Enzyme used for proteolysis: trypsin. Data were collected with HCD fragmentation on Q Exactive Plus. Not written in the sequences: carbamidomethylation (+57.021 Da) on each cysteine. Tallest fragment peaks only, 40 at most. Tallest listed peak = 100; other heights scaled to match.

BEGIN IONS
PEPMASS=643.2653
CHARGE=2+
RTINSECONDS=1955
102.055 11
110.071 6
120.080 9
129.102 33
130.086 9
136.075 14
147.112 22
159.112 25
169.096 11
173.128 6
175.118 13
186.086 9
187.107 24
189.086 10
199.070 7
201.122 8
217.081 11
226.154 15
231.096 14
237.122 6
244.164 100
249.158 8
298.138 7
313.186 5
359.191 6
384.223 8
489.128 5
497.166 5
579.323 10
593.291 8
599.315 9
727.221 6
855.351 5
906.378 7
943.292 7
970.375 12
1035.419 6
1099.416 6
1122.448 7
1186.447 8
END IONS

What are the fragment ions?
147.112: y(1)
244.164: y(2)
359.191: y(3)
593.291: y(5)
855.351: y(7)
970.375: y(8)
1099.416: y(9)
1186.447: y(10)
187.107: b(2)
129.102: y(1)-H2O
130.086: y(1)-NH3
226.154: y(2)-H2O
906.378: y(8)-CH4SO
1035.419: y(9)-CH4SO
1122.448: y(10)-CH4SO
169.096: b(2)-H2O
298.138: b(3)-H2O
159.112: a(2)
189.086: int. SE-CO
199.070: int. SE-H2O
217.081: int. SE
497.166: int. DM(ox)SF
102.055: immonium E
120.080: immonium F

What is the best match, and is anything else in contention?
VSEN(deam)DM(ox)SFDPK - firm, 99%

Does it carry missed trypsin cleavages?
None present.

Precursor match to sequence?
Error in ppm: -1.5 (calculated m/z 643.2663).

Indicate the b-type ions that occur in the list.
b2.